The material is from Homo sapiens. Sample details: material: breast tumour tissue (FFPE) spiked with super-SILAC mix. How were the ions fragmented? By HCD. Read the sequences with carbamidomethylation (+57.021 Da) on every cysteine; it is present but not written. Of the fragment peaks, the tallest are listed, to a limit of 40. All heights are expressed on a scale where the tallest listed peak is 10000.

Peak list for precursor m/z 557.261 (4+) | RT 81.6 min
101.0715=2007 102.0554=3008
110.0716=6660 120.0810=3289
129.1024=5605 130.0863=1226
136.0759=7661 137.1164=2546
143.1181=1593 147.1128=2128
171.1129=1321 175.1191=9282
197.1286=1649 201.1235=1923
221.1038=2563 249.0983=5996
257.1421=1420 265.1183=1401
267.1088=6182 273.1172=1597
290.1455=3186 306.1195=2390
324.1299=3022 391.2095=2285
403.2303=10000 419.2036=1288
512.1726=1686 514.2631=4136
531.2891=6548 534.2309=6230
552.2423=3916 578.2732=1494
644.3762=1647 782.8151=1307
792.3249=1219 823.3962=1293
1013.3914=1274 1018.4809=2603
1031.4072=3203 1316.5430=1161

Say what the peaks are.
175.1191 y1 +R; 290.1455 y2 +D; 403.2303 y3 +L; 531.2891 y4 +Q; 644.3762 y5 +L; 1018.4809 y9; 578.2732 y10 2+ +H; 267.1088 b2 +EH; 324.1299 b3 +G; 552.2423 b5 +ID; 273.1172 y2-NH3; 514.2631 y4-NH3; 257.1421 y4-H2O 2+; 249.0983 b2-H2O; 306.1195 b3-H2O; 419.2036 b4-H2O; 534.2309 b5-H2O; 782.8151 b15-H2O 2+; 102.0554 a1; 143.1181 int. GI-CO; 171.1129 int. GI; 265.1183 int. TY; 101.0715 Imm-Q; 110.0716 Imm-H; 136.0759 Imm-Y

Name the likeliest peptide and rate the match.
  EHGIDPTGTYHGDSDLQLDR, probability 99%

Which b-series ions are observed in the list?
b2, b3 and b5.

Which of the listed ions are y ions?
y1, y2, y3, y4, y5, y9 and y10.

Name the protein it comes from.
Tubulin beta chain (TUBB, P07437), residues 27 to 46.